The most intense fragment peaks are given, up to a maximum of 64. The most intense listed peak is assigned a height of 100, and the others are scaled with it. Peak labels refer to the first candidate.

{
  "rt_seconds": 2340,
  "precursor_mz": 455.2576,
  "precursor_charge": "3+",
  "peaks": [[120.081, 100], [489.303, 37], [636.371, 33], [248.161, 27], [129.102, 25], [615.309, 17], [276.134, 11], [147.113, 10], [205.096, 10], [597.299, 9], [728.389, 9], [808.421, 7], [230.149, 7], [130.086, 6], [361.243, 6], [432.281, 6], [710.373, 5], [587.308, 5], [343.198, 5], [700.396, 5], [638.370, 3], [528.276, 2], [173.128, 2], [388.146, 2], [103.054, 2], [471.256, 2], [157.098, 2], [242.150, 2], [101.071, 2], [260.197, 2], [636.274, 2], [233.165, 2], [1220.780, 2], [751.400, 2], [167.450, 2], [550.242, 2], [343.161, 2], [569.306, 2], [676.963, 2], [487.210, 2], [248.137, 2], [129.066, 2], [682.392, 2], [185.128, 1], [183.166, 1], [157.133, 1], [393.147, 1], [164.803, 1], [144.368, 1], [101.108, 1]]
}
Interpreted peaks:
ion	m/z
y(1) +K	147.113
y(2) +T	248.161
y(3) +I	361.243
y(4) +A	432.281
y(5) +G	489.303
y(6) +F	636.371
b(5)	471.256
b(6) +G	528.276
b(7) +S	615.309
b(8) +L	728.389
y(1)-H2O	129.102
y(1)-NH3	130.086
y(2)-H2O	230.149
b(7)-H2O	597.299
a(1)	101.108
a(8)	700.396
internal-GA-CO	101.071
internal-GA	129.066
internal-VG	157.098
internal-AI-CO	157.133
internal-AI	185.128
internal-FG	205.096
internal-GAI	242.150
internal-FGA	276.134
internal-VGAN[Deamidated]	343.161
internal-GAIT	343.198
F immonium	120.081
Sequence: KVGAN[Deamidated]GSLFGAITK [very likely, 95%]
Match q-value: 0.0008; Source protein: Large ribosomal subunit protein bL9 (rplI, P56035); Residues: 82-95; Taxon: Helicobacter pylori; Order not fixed by the main ion series: K1-N5

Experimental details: The sample: organism: Helicobacter pylori. Cleavage enzyme: trypsin.